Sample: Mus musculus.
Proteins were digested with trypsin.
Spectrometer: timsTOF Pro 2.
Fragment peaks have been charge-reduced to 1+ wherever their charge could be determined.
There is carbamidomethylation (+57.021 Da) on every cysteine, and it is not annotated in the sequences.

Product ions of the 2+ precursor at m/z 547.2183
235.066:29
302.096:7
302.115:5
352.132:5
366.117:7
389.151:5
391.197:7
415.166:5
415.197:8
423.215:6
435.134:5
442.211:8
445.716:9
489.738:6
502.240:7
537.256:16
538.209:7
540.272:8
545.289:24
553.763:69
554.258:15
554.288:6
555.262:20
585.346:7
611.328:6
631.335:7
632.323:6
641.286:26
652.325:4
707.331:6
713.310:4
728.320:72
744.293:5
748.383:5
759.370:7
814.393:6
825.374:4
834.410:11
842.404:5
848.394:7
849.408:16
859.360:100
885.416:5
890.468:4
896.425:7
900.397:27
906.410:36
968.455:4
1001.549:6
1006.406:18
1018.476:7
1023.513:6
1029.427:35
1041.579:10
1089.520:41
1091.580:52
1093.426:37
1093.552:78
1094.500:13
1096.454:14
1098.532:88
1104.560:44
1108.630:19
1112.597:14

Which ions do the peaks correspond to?
y3 +TDR (391.20); y4 +Y (554.26); y5 +S (641.29); y6 +S (728.32); y7 +M (859.36); y8 +M[+15.9949] (1006.41); b3 +SM[+15.9949]M (366.12); b3-64 (302.12); b4-64 (389.15); b4-18 (435.13); precursor-18^2 (538.21); precursor (1093.43)

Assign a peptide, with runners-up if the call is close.
SM[+15.9949]MSSYTDR
Assignment confidence: 98%

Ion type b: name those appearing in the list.
b3.